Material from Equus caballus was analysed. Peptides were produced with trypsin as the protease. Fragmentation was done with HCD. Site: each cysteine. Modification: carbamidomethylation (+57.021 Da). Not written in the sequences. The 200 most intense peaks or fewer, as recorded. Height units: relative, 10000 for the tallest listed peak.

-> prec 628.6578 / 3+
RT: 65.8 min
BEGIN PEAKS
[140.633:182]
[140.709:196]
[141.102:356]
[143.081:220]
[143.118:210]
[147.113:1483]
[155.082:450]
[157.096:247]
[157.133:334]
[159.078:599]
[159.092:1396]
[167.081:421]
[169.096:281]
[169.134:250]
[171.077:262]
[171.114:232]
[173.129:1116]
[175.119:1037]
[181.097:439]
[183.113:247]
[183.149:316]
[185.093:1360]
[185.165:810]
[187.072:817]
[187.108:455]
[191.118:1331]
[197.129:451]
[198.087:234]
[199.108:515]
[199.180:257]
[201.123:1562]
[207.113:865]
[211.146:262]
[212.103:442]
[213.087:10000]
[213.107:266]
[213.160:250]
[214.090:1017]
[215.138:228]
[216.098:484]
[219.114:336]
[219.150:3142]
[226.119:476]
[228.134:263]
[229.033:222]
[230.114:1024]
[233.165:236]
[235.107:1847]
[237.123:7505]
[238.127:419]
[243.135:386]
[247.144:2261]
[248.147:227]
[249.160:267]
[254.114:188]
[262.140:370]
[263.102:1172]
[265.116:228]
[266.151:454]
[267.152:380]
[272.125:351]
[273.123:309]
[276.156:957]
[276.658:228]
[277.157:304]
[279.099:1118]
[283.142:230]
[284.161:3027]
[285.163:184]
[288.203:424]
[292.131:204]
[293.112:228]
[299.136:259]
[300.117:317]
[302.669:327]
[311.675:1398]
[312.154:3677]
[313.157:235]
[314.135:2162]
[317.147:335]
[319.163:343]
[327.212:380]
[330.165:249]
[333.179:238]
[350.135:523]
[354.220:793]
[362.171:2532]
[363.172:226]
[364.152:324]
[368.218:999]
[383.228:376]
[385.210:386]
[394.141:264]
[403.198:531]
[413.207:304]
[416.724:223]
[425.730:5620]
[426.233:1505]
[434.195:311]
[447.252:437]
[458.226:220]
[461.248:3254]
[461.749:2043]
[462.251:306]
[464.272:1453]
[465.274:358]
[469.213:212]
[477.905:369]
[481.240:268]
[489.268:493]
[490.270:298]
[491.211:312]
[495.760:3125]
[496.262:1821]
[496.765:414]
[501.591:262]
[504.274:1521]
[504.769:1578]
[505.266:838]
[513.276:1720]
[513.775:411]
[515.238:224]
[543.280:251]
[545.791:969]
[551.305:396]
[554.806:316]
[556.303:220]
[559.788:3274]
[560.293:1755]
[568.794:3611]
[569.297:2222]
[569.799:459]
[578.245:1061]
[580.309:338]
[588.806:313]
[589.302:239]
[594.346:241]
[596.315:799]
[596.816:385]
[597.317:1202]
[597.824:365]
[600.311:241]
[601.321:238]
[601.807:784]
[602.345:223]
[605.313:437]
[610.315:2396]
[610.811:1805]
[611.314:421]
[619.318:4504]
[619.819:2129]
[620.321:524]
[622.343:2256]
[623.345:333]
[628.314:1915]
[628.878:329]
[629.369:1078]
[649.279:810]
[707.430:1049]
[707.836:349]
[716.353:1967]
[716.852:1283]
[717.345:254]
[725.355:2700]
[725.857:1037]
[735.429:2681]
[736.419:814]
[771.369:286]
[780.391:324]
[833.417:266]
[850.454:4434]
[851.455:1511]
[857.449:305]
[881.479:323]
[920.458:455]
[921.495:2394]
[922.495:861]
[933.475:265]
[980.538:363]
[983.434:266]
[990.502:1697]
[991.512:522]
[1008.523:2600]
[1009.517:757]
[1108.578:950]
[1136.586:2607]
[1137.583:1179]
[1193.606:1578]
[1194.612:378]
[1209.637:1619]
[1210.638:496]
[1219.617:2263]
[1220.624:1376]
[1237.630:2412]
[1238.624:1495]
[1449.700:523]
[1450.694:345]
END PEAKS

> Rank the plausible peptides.
RGIHSAIDASQTPDVVFA
Estimated confidence: secure, 99%
Other contenders: none found

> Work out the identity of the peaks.
int(GI-CO) 143.12
int(SA) 159.08
int(GI) 171.11
int(TP-H2O) 181.10
int(PD-CO) 185.09
int(DA) 187.07
int(SQ-H2O) 198.09
int(TP) 199.11
int(QT-H2O) 212.10
int(PD) 213.09
int(PD) isotope 214.09
int(SQ) 216.10
y(2)-H2O 219.11
int(VF-CO) 219.15
int(QT) 230.11
y(2) 237.12
y(2) isotope 238.13
int(VF) 247.14
int(VF) isotope 248.15
b(5)(2+) 276.16
b(5)(2+) isotope 276.66
int(SQT-H2O) 299.14
b(6)-H2O(2+) 302.67
b(6)(2+) 311.68
int(PDV) 312.15
int(PDV) isotope 313.16
int(TPD) 314.14
int(SQT) 317.15
b(3) 327.21
b(7)(2+) 368.22
b(8)-H2O(2+) 416.72
b(8)(2+) 425.73
b(8)(2+) isotope 426.23
b(4)-NH3 447.25
b(9)(2+) 461.25
b(9)(2+) isotope 461.75
b(9)(2+) 2nd isotope 462.25
b(4) 464.27
b(4) isotope 465.27
b(10)-H2O(2+) 495.76
b(10)-H2O(2+) isotope 496.26
b(10)-H2O(2+) 2nd isotope 496.77
b(10)(2+) 504.77
b(10)(2+) isotope 505.27
b(5) 551.31
b(11)-H2O(2+) 559.79
b(11)-H2O(2+) isotope 560.29
b(11)(2+) 568.79
b(11)(2+) isotope 569.30
b(11)(2+) 2nd isotope 569.80
a(6) 594.35
b(6)-NH3 605.31
b(12)-H2O(2+) 610.32
b(12)-H2O(2+) isotope 610.81
b(12)-H2O(2+) 2nd isotope 611.31
b(12)(2+) 619.32
b(12)(2+) isotope 619.82
b(12)(2+) 2nd isotope 620.32
b(6) 622.34
b(6) isotope 623.35
a(7) 707.43
b(14)-H2O(2+) 716.35
b(14)-H2O(2+) isotope 716.85
b(14)(2+) 725.36
b(14)(2+) isotope 725.86
b(7) 735.43
b(8)-NH3 833.42
b(8) 850.45
b(8) isotope 851.46
b(9) 921.50
b(9) isotope 922.50
b(10)-H2O 990.50
b(10)-H2O isotope 991.51
b(10) 1008.52
b(11) 1136.59
b(11) isotope 1137.58
a(12) 1209.64
a(12) isotope 1210.64
b(12)-H2O 1219.62
b(12)-H2O isotope 1220.62
b(12) 1237.63
b(12) isotope 1238.62
b(14) 1449.70
b(14) isotope 1450.69

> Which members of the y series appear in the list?
y2.

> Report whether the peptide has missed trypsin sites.
Missed after R1; count 1.

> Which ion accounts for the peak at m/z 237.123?
For m/z 237.123, the assignment is y(2): the last 2 residues (FA), charge 1+.

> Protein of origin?
Adenylate kinase 2, mitochondrial (AK2, F6XJN4), residues 206 to 223.